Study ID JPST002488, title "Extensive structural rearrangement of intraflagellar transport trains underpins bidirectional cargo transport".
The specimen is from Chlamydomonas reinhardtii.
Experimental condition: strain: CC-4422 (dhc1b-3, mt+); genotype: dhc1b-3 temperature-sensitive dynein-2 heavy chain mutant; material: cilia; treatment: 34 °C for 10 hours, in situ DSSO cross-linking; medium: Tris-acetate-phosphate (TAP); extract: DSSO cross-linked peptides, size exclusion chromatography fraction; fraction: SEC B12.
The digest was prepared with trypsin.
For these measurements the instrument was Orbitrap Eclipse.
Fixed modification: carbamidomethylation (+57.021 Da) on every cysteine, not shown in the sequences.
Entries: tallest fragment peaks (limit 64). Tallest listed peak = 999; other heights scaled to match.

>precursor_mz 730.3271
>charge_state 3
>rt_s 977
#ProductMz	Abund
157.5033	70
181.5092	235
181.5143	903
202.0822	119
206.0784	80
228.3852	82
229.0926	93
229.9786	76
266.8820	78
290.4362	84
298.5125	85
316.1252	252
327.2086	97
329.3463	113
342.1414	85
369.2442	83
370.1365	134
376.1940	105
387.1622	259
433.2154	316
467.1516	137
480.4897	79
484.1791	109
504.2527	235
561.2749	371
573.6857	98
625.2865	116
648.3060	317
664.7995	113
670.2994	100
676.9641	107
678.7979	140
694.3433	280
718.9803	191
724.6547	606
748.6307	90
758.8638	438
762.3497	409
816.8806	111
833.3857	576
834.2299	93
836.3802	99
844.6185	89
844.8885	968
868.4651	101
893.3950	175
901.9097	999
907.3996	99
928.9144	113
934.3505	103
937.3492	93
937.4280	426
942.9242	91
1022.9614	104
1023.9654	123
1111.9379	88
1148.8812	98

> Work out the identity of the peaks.
202.0822 = b3; 229.0926 = internal GGN; 316.1252 = b4; 370.1365 = b5-NH3; 376.1940 = y4; 387.1622 = b5; 433.2154 = y5; 484.1791 = b6-NH3; 504.2527 = y6; 561.2749 = y7; 648.3060 = y8; 678.7979 = b16++; 694.3433 = y17++; 724.6547 = prec-NH3+++; 758.8638 = y18++; 762.3497 = y9; 833.3857 = y10; 836.3802 = y20-NH3++; 844.8885 = y20++; 893.3950 = y21-NH3++; 901.9097 = y21++; 907.3996 = b22++; 928.9144 = y22-NH3++; 937.4280 = y22++; 1022.9614 = y24++

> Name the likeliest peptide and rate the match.
SGGNANGDEGRGGGGIANSGAGGSGR (secure)

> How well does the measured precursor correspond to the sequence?
Calc. m/z 730.3273, error -0.3 ppm.

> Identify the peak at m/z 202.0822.
The ion b3 gives the peak at m/z 202.0822; it corresponds to the first 3 residues (SGG), charge 1+.

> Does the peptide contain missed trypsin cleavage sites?
The sequence shows 1: after R11.